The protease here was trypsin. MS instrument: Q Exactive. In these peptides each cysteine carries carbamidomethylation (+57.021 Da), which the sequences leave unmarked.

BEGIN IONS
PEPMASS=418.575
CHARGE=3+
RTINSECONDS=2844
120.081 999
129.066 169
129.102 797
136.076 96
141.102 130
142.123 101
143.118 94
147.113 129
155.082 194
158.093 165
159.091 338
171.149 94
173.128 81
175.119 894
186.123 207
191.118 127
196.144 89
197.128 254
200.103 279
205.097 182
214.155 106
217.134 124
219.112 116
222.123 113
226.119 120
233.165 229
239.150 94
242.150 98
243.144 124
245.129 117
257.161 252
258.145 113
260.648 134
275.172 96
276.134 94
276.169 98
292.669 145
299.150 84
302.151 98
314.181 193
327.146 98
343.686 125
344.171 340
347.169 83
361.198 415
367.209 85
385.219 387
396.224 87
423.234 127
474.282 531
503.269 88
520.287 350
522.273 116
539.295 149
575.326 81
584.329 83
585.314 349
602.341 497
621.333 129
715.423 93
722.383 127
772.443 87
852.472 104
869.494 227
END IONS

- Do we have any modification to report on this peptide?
  Negative.

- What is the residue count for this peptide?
  The peptide has 11 residues.

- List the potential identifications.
  AGKQPGLQIWR (0.99)

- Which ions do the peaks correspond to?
    120.081 b3-H2O 2+
  175.119 y1
  474.282 y3
  602.341 y4
  361.198 y2
  385.219 b4
  585.314 y4-NH3
  344.171 y2-NH3
  159.091 imm W
  257.161 b3
  869.494 y7
  186.123 GK internal
  155.082 PG internal
  314.181 GKQ internal
  129.066 b2
  158.093 y1-NH3
  539.295 b6
  226.119 QP internal
  214.155 LQ-CO internal
  852.472 y7-NH3
  242.150 LQ internal
  239.150 b3-H2O
  715.423 y5
  396.224 QPGL internal
  772.443 y6
  367.209 b4-H2O
  584.329 y4-H2O

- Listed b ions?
  b2, b3, b4 and b6.

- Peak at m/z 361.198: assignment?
  At m/z 361.198 the ion is y2, which denotes the last 2 residues (WR), charge 1+.